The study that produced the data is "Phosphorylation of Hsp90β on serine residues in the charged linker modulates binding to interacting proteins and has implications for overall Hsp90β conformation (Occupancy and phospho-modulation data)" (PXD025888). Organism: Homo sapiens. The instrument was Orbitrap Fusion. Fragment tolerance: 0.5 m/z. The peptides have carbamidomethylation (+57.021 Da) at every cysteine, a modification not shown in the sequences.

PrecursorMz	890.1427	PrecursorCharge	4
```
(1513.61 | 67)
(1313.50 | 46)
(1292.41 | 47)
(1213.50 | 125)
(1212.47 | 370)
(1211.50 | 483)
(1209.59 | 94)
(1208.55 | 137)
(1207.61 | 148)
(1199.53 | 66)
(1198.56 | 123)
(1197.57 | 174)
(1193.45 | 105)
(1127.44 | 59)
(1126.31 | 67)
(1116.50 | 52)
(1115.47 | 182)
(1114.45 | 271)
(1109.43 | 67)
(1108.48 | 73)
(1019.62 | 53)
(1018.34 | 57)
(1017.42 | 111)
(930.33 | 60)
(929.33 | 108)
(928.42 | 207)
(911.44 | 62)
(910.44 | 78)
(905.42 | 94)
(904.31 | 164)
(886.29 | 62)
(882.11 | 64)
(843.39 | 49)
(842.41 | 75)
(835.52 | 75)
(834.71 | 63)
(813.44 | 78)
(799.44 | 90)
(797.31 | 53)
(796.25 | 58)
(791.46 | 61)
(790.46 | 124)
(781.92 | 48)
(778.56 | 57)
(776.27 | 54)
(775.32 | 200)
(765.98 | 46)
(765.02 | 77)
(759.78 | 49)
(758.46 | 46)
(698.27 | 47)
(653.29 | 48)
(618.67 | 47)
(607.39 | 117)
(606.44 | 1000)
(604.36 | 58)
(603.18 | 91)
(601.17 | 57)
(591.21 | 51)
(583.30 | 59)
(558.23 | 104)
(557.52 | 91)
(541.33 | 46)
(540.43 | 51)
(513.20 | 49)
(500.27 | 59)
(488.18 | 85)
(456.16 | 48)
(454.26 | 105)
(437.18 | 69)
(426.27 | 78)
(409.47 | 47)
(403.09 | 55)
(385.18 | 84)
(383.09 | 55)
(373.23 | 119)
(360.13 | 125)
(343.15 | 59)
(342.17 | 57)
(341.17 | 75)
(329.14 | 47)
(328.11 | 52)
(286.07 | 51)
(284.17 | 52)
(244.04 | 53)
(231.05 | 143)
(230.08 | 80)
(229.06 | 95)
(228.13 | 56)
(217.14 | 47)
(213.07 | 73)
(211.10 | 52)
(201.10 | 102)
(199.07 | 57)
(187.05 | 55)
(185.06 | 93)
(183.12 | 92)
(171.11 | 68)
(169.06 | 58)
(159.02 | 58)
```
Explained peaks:
  185.06 y1 +R[Label:13C(6)15N(4)]
  373.23 y3 +TS
  187.05 y3^2
  488.18 y4 +D
  603.18 y5 +D
  360.13 y6^2 +D
  775.32 y7 +G
  904.31 y8 +E
  1017.42 y9 +L
  1114.45 y10 +P
  558.23 y10^2
  1211.50 y11 +P
  606.44 y11^2
  171.11 b2 +LG
  284.17 b3 +L
  341.17 b4 +G
  454.26 b5 +I
  698.27 b7 +DE
  813.44 b8 +D
  928.42 b9 +D
  1197.57 b12 +PTA
  886.29 y8-H2O
  1193.45 y11-H2O
  1207.61 y23-H2O^2
  910.44 b9-H2O
  426.27 a5
  776.27 y7 M+1
  905.42 y8 M+1
  929.33 b9 M+1
  1018.34 y9 M+1
  1115.47 y10 M+1
  1198.56 b12 M+1
  1212.47 y11 M+1
Likeliest peptide: LGLGIDEDDPTADDTSAAVTEEMPPLEGDDDTSR[Label:13C(6)15N(4)]
ID confidence: 99%
Modifications: a heavy SILAC label on R34
Theoretical neutral mass: 3556.5398 Da
Intensity explained: 54%
Organism: Homo sapiens
Measured neutral mass: 3556.542 Da